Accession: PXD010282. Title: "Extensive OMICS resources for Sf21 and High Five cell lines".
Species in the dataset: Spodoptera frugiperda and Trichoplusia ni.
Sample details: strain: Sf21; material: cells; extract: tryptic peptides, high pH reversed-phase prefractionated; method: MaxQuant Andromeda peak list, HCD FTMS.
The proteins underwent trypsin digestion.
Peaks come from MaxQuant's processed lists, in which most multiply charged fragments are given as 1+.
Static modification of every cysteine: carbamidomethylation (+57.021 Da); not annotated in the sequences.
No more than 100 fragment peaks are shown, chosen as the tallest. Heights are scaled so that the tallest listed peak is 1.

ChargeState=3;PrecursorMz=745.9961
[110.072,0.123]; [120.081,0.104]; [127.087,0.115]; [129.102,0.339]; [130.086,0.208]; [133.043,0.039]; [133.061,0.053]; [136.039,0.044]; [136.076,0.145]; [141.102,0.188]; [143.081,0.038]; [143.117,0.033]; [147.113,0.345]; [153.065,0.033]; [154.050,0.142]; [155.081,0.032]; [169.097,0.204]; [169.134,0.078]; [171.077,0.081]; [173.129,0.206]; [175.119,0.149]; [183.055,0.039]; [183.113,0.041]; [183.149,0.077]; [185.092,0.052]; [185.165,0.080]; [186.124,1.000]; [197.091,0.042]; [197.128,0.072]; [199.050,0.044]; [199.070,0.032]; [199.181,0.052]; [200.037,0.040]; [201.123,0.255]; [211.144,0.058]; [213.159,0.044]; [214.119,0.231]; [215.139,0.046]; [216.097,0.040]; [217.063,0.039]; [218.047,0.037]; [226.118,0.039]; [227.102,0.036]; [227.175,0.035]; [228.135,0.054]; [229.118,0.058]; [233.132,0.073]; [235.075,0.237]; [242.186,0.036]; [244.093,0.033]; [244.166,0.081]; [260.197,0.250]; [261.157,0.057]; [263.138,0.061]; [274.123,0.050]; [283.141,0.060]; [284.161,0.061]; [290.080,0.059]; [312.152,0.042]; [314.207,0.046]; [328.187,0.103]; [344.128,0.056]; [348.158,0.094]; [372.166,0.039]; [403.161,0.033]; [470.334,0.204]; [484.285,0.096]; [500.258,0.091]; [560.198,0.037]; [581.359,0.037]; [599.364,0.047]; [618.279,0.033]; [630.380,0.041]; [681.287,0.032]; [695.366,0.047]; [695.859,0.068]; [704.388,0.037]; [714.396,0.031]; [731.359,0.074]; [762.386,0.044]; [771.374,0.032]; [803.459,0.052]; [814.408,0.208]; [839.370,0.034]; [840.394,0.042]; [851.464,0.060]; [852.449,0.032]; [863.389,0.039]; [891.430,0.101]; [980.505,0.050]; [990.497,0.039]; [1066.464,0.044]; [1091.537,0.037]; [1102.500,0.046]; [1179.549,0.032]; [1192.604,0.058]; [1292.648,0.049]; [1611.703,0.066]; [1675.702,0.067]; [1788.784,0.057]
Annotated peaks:
a2	186.124
y1	147.113
y1-H2O	129.102
y2	260.197
b2	214.119
y1-NH3	130.086
y4	470.334
H immonium	110.072
int SM(ox)L	348.158
y13	1675.702
y7	851.464
b3-H2O	283.141
y14	1788.784
y8	980.505
b2-NH3	197.091
C(cam) immonium	133.043
y9-NH3	1091.537
y2-H2O	242.186
Call: NVSM(ox)LCEMM(ox)QEHDEPILK [45%] / NVSM(ox)LCEM(ox)MQEHDEPILK [40%] / NVSMLCEM(ox)M(ox)QEHDEPILK [15%]
The fragments leave the site open.